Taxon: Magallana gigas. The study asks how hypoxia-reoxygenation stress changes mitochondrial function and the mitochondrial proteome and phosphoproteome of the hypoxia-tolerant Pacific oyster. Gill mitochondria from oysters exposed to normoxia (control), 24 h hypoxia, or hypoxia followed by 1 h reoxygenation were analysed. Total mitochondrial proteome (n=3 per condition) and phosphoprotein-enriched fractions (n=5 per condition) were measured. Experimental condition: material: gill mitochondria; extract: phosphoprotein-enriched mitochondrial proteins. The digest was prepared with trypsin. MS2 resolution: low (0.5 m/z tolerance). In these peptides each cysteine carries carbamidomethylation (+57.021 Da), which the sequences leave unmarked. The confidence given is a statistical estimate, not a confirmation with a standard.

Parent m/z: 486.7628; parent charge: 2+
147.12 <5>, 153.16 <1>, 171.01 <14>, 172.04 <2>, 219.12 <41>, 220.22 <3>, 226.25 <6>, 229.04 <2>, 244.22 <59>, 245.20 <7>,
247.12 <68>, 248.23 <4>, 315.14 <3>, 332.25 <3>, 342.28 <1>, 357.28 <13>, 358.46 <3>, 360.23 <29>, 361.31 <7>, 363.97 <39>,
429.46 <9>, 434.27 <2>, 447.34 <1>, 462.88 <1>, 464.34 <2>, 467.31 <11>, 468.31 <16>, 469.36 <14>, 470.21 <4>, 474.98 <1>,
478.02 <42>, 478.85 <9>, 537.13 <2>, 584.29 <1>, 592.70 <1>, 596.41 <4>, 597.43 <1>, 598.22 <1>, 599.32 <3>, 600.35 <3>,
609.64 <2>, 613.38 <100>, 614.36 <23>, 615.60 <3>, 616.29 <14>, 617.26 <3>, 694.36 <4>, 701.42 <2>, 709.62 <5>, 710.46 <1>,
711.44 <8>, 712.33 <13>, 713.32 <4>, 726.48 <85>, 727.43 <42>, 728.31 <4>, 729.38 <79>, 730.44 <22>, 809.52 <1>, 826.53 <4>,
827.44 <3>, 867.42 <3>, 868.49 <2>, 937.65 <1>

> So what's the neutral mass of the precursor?
Neutral mass = 2 × (m/z − 1.00728) = 971.511 Da.

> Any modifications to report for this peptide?
No, none.

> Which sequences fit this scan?
1. DMIQQLPK, probability 0.99

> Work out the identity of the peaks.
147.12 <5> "y1", 153.16 <1> "?", 171.01 <14> "?", 172.04 <2> "?", 219.12 <41> "a2", 220.22 <3> "?", 226.25 <6> "y2-H2O", 229.04 <2> "?", 244.22 <59> "y2", 245.20 <7> "?",
247.12 <68> "b2", 248.23 <4> "?", 315.14 <3> "?", 332.25 <3> "a3", 342.28 <1> "?", 357.28 <13> "y3", 358.46 <3> "y3 13C", 360.23 <29> "b3", 361.31 <7> "b3 13C", 363.97 <39> "y6^2",
429.46 <9> "y7^2", 434.27 <2> "?", 447.34 <1> "?", 462.88 <1> "?", 464.34 <2> "?", 467.31 <11> "y4-H2O", 468.31 <16> "y4-NH3", 469.36 <14> "?", 470.21 <4> "?", 474.98 <1> "?",
478.02 <42> "prec-H2O^2", 478.85 <9> "?", 537.13 <2> "?", 584.29 <1> "?", 592.70 <1> "?", 596.41 <4> "y5-NH3", 597.43 <1> "y5-NH3 13C", 598.22 <1> "?", 599.32 <3> "b5-NH3", 600.35 <3> "?",
609.64 <2> "?", 613.38 <100> "y5", 614.36 <23> "y5 13C", 615.60 <3> "?", 616.29 <14> "b5", 617.26 <3> "b5 13C", 694.36 <4> "?", 701.42 <2> "a6", 709.62 <5> "?", 710.46 <1> "?",
711.44 <8> "b6-H2O", 712.33 <13> "b6-NH3", 713.32 <4> "b6-NH3 13C", 726.48 <85> "y6", 727.43 <42> "y6 13C", 728.31 <4> "?", 729.38 <79> "b6", 730.44 <22> "b6 13C", 809.52 <1> "?", 826.53 <4> "b7",
827.44 <3> "?", 867.42 <3> "?", 868.49 <2> "?", 937.65 <1> "?"